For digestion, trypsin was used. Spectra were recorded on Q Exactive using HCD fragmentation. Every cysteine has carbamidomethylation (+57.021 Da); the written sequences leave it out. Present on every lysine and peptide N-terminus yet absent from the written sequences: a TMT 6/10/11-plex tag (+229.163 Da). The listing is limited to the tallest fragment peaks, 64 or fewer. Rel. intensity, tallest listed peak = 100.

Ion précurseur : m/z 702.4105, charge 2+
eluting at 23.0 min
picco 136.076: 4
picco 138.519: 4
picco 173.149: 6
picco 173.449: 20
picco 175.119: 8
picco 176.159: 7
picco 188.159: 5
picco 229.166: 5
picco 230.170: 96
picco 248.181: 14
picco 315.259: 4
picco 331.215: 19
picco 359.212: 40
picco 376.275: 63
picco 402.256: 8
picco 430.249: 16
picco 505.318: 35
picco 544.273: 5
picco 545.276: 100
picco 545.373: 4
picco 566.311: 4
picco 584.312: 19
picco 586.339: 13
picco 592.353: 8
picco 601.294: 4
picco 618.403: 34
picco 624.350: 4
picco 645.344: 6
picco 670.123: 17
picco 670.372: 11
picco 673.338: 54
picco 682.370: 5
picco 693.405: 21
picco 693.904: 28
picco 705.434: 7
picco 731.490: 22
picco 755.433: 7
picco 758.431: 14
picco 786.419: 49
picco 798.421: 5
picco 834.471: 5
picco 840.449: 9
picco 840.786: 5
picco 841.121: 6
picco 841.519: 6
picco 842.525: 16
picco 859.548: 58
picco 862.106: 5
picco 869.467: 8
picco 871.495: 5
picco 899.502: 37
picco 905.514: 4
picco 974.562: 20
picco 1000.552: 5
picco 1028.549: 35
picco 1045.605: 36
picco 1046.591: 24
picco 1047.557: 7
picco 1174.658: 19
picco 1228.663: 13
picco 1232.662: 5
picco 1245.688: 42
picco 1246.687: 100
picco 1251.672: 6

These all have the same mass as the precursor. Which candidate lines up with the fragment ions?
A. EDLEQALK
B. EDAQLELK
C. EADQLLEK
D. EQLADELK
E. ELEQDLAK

Answer C: EADQLLEK.

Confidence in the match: very strong
Ion assignments: 230.170 is whole tag, 331.215 is a1, 359.212 is b1, 376.275 is y1, 402.256 is a2, 430.249 is b2, 505.318 is y2, 545.276 is b3, 618.403 is y3, 645.344 is a4, 673.338 is b4, 693.405 is parent-18^2, 693.904 is parent-17^2, 731.490 is y4, 786.419 is b5, 842.525 is y5-17, 859.548 is y5, 899.502 is b6, 974.562 is y6, 1000.552 is a7, 1028.549 is b7, 1045.605 is y7